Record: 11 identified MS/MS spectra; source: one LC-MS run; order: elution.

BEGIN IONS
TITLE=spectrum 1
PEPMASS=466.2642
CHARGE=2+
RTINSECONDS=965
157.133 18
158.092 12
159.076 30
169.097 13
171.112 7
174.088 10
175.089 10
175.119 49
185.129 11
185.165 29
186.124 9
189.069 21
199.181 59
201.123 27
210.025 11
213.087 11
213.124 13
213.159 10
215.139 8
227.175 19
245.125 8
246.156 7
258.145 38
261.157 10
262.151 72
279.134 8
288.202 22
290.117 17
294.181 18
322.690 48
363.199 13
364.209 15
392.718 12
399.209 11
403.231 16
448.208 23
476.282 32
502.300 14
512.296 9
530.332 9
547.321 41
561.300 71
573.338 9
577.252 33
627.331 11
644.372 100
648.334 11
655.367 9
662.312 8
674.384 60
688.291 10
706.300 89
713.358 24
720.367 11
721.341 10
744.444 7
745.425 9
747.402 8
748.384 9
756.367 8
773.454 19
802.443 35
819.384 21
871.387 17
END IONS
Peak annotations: {"y2": 262.151, "y5": 561.300, "y6": 674.384, "y1": 175.119, "b3": 258.145, "b2": 159.076, "y7": 773.454, "y1-17": 158.092, "y2-17": 245.125}
Call: SAVIIADSR (confidence 99%)

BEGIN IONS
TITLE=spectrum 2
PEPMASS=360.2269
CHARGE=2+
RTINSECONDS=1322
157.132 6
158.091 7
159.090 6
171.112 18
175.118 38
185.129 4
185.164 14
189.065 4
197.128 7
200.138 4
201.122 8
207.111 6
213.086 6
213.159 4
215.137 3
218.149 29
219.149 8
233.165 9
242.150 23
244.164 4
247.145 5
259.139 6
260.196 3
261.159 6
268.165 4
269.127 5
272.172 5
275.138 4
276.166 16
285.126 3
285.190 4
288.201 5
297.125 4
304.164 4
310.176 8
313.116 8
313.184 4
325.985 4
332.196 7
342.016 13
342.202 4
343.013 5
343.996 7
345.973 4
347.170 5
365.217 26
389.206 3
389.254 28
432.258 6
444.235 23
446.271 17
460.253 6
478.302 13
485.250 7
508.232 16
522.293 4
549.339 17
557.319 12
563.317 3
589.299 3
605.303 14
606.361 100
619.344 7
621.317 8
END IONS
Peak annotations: {"y6": 606.361, "y2": 218.149, "y3": 365.217, "b3": 242.150, "b2": 171.112, "y5": 549.339, "y4": 478.302, "y2-17": 201.122, "internal ALF": 332.196, "y2-18": 200.138}
Call: LGALFAK (confidence 99%)

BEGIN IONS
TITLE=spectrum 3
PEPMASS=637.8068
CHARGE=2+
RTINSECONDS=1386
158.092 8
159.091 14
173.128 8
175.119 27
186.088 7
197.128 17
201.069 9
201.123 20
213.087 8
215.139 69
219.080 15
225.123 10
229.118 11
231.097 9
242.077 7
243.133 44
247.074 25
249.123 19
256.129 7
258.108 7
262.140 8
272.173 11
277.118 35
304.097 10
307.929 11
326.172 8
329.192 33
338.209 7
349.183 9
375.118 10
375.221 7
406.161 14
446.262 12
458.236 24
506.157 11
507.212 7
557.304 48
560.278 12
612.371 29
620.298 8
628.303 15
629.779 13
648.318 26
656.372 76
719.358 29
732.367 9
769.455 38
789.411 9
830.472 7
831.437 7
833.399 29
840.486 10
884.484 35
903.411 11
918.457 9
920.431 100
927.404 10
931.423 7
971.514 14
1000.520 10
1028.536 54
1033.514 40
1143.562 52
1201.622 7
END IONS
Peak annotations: {"y6": 656.372, "y10": 1028.536, "y11": 1143.562, "y5": 557.304, "y7": 769.455, "y8": 884.484, "y3": 329.192, "y1": 175.119, "b2": 247.074, "y4": 458.236, "a2": 219.080, "y9": 971.514, "y2": 272.173, "b5": 506.157, "b3": 304.097, "y1-17": 158.092}
Call: MDGSDIVVEGPR (confidence 99%)

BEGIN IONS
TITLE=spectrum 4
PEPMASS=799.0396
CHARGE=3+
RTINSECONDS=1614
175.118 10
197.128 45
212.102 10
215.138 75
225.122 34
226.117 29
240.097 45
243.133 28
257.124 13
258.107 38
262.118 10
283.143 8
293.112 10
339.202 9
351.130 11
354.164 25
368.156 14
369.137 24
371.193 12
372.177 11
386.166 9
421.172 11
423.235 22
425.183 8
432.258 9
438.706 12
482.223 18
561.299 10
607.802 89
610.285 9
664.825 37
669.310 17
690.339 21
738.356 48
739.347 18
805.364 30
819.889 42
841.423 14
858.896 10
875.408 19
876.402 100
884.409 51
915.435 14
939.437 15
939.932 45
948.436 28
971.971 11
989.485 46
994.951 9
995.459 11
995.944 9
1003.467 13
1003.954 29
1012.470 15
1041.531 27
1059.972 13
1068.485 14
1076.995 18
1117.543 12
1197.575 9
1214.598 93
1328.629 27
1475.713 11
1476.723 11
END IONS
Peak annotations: {"y7": 876.402, "y10": 1214.598, "y10^2": 607.802, "a2": 215.138, "y14^2": 884.409, "y12^2": 738.356, "y8": 989.485, "internal EQ-18": 240.097, "y15-17^2": 939.932, "y13^2": 819.889, "internal EQ": 258.107, "y11^2": 664.825, "b2-18": 225.122, "y6": 805.364, "y16-17^2": 1003.954, "internal PQ": 226.117, "b2": 243.133, "y15^2": 948.436, "y11": 1328.629, "b3-18": 354.164, "y5": 690.339, "y14-18^2": 875.408, "y17^2": 1076.995, "b4-18": 482.223, "y16^2": 1012.470, "y15-18^2": 939.437, "y17-17^2": 1068.485, "internal EQQ-18": 368.156, "internal QQ": 257.124, "y16-18^2": 1003.467, "y9": 1117.543, "y7^2": 438.706, "internal LEQ": 371.193, "internal QEY": 421.172, "y12 M+1": 1476.723, "y12": 1475.713, "b3": 372.177, "internal FN": 262.118, "internal NP": 212.102, "y4": 561.299, "internal EY": 293.112, "y3": 432.258, "internal EQQ": 386.166, "internal PQI": 339.202, "b5-18": 610.285, "y10-17": 1197.575, "internal YFN": 425.183}
Call: ELEQQEYFNPQIADEEREK (confidence 99%)

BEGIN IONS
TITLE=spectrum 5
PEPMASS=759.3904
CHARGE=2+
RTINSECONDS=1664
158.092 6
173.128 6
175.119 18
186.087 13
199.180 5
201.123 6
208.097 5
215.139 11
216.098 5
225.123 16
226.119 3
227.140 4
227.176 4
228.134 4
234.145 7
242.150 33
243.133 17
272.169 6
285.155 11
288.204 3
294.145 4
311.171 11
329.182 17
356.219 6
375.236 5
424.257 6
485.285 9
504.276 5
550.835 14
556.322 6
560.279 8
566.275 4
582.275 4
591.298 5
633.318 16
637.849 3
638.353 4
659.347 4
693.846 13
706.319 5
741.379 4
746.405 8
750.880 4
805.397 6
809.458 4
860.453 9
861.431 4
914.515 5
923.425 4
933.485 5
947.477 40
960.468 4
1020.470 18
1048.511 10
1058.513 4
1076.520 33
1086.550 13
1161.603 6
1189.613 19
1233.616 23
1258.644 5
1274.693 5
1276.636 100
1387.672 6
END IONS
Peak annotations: {"y11": 1276.636, "y8": 947.477, "b2": 242.150, "y9": 1076.520, "y10": 1189.613, "y1": 175.119, "b3": 329.182, "internal LE": 243.133, "y5": 633.318, "b2-17": 225.123, "y12-18^2": 693.846, "b3-18": 311.171, "internal LE-28": 215.139, "y7": 860.453, "y6": 746.405, "internal SL": 201.123, "b4-18": 424.257, "y12-17": 1387.672, "y1-17": 158.092, "internal SL-28": 173.128, "internal QS": 216.098, "y3": 375.236, "y4": 504.276, "internal NI": 228.134, "p-17^2": 750.880, "y9-18": 1058.513}
Call: IQSLESNIEETVR (confidence 99%)

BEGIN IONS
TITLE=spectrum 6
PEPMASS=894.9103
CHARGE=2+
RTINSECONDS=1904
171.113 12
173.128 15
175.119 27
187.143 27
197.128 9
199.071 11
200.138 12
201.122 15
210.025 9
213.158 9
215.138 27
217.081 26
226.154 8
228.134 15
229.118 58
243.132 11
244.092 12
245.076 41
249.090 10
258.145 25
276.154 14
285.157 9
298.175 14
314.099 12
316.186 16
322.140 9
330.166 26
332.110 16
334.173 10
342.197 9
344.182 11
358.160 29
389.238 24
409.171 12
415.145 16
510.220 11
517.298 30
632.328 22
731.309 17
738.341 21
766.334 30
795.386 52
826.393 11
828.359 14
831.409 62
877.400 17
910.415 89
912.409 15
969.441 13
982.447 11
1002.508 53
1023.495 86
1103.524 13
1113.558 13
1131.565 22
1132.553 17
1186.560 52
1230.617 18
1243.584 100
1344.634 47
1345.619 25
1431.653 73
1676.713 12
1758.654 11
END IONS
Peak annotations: {"y10": 1243.584, "y7": 910.415, "y8": 1023.495, "y12": 1431.653, "b2": 229.118, "y9": 1186.560, "y6": 795.386, "y11": 1344.634, "internal DE": 245.076, "y4": 517.298, "b7": 766.334, "b3": 358.160, "internal LE-28": 215.138, "internal ES": 217.081, "a3": 330.166, "y2-18": 258.145, "y3": 389.238, "y5": 632.328, "internal DES": 332.110, "a2": 201.122, "y2": 276.154, "internal DQ": 244.092, "internal STGY": 409.171, "internal DES-18": 314.099, "internal LE": 243.132, "internal ES-18": 199.071, "internal GYI": 334.173, "internal TGY": 322.140}
Call: LDESTGYIDYDQLEK (confidence 99%)

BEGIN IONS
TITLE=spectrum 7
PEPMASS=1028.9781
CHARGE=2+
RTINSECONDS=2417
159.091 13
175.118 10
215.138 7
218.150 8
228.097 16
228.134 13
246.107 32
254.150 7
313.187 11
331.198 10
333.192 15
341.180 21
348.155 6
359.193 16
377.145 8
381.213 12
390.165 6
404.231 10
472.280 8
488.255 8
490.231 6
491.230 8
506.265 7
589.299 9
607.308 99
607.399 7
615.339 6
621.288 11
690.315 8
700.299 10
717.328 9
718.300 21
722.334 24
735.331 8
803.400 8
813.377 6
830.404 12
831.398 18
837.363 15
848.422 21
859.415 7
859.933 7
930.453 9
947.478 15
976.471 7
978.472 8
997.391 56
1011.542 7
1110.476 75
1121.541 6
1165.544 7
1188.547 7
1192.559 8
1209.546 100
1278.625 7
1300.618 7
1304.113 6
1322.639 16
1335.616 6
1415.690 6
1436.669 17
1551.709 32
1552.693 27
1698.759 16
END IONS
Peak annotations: {"y10": 1209.546, "y5": 607.308, "y9": 1110.476, "y8": 997.391, "b3": 246.107, "y13": 1551.709, "y6": 722.334, "b8": 848.422, "b7-17": 718.300, "b4-18": 341.180, "b8-17": 831.398, "y12": 1436.669, "y11": 1322.639, "y14": 1698.759, "b4": 359.193, "b3-18": 228.097, "y7": 837.363, "b9": 947.478, "internal NI": 228.134, "y3": 381.213, "b8-18": 830.404, "b6": 621.288, "a4": 331.198, "b9-17": 930.453, "b7-18": 717.328, "y5-18": 589.299, "b5-18": 488.255, "b7": 735.331, "internal FDN": 377.145, "y2": 218.150, "internal TL": 215.138, "b5": 506.265, "internal PEY": 390.165, "b12": 1335.616, "internal LFDN": 490.231}
Call: SGTLFDNIVIC(cam)DDPEYAK (confidence 99%)

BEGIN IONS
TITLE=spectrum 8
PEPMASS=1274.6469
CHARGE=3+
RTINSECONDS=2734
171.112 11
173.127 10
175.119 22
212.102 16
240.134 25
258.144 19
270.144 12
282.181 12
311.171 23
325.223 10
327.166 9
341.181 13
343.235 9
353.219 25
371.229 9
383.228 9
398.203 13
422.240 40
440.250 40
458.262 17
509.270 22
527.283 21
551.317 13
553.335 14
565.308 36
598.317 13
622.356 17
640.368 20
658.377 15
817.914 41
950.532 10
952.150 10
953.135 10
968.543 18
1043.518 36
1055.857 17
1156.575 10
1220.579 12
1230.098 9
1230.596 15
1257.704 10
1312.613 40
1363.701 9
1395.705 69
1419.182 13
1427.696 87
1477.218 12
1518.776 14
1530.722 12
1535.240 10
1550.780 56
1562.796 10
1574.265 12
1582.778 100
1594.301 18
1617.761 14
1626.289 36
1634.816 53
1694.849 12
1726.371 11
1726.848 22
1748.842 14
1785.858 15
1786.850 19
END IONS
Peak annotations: {"y28^2": 1582.778, "y25^2": 1427.696, "y25-64^2": 1395.705, "y28-64^2": 1550.780, "y14": 1634.816, "y14^2": 817.914, "b5-18": 440.250, "y11": 1312.613, "y4": 565.308, "y8": 1043.518, "y29^2": 1626.289, "b4-18": 353.219, "b3-18": 240.134, "internal PNV": 311.171, "y1": 175.119, "b7-18": 640.368, "b3": 258.144, "y29-64^2": 1594.301, "b10": 968.543, "b5": 458.262, "internal PN": 212.102, "b7": 658.377, "y21^2 M+1": 1230.596, "b6-18": 553.335, "y15": 1748.842, "y25-17^2": 1419.182, "internal SPNV": 398.203, "y26^2": 1477.218, "y28-17^2": 1574.265, "y31^2": 1726.371, "b2": 171.112, "b10-18": 950.532, "b30-18^2": 1562.796, "y20^2": 1156.575, "b4": 371.229, "a4": 343.235, "y21^2": 1230.098}
Call: VASISLSPNVPGQIFM(ox)GLM(ox)VNPPKPGDISYDQYVR (confidence 90%)

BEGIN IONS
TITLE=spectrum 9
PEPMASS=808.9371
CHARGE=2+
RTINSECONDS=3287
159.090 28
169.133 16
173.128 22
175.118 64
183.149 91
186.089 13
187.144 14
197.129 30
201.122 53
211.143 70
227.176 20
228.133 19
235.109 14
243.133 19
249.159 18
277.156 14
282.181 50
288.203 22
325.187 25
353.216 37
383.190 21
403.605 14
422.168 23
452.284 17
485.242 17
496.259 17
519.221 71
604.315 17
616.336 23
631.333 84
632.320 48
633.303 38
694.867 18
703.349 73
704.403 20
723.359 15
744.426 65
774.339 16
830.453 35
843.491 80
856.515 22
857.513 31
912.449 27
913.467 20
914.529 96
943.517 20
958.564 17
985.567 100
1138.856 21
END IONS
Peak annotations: {"y10": 985.567, "y9": 914.529, "y6": 631.333, "y8": 843.491, "b6": 703.349, "b4": 519.221, "y7": 744.426, "internal PLA": 282.181, "b5": 632.320, "internal PLAA": 353.216, "b3": 422.168, "a5": 604.315, "internal PLAAV": 452.284}
Call: (pyro)-QYFPLAAVIGQDAIK (confidence 99%)

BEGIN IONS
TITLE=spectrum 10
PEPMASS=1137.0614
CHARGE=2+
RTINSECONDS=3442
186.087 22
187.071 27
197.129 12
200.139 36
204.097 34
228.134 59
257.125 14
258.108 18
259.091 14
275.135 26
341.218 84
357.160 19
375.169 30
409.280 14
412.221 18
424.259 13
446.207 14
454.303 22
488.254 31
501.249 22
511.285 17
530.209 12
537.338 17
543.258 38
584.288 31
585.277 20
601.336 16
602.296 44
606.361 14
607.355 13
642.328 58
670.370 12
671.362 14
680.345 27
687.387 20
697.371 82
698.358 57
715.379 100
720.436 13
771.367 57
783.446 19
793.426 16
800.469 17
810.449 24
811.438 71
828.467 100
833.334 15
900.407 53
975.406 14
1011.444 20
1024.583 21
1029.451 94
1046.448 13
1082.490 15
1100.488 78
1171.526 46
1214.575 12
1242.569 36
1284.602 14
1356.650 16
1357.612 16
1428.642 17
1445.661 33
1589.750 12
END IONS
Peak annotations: {"b7": 828.467, "b6": 715.379, "b3": 341.218, "b6-18": 697.371, "b7-17": 811.438, "b2": 228.134, "internal PVSQMV": 642.328, "b6-17": 698.358, "b5": 602.296, "internal PVSQM": 543.258, "a2": 200.139, "y2": 204.097, "y14": 1445.661, "b5-18": 584.288, "internal LIC(cam)T": 488.254, "internal IC(cam)T": 375.169, "y2-17": 187.071, "y3": 275.135, "b7-18": 810.449, "b4": 501.249, "y2-18": 186.087, "b9": 1024.583, "a6": 687.387, "internal IC(cam)T-18": 357.160, "y3-17": 258.108, "internal PVSQ": 412.221, "y14-17": 1428.642, "a7": 800.469, "internal VSQM": 446.207, "internal EE": 259.091, "y3-18": 257.125, "internal PV": 197.129}
Call: NLIC(cam)TLLPVSQMVEEEAAANA (confidence 90%)

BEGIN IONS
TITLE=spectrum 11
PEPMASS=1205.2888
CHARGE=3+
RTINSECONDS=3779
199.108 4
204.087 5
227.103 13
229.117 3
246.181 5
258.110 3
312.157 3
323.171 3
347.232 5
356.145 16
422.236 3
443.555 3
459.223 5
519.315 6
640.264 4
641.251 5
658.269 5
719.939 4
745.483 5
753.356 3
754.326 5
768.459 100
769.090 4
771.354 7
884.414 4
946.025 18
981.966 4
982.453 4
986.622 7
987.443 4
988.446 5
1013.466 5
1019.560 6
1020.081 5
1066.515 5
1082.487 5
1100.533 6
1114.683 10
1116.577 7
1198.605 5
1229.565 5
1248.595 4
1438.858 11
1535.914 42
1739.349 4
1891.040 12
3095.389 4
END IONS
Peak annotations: {"y14^2": 768.459, "y14": 1535.914, "y17^2": 946.025, "internal PEE": 356.145, "internal PE": 227.103, "y17": 1891.040, "y13": 1438.858, "y10": 1114.683, "b7": 771.354, "y9": 986.622, "y5": 519.315, "y18^2": 1019.560, "b6": 658.269, "b7-17": 754.326, "b9": 1013.466, "y3": 347.232, "y2": 246.181, "y7": 745.483, "b10-18": 1082.487, "b6-17": 641.251, "b11-18": 1229.565, "y13^2": 719.939, "internal PE-28": 199.108, "b6-18": 640.264, "internal PPQV": 422.236, "internal PPQ": 323.171, "b7-18": 753.356, "b2": 229.117}
Call: IDNADELLESFLESFPEEPPQVQLQLLTATVK (confidence 90%)

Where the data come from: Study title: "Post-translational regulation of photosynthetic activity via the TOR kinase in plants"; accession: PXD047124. Organism: Nicotiana benthamiana. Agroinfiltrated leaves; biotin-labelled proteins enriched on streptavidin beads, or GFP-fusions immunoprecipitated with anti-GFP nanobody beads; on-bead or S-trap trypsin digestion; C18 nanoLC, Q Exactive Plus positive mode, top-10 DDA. Experimental condition: material: leaf; treatment: biotin labelling; time: 2 h; extract: streptavidin enrichment of biotinylated proteins. Digestion of the proteins employed trypsin. Fragmentation by HCD.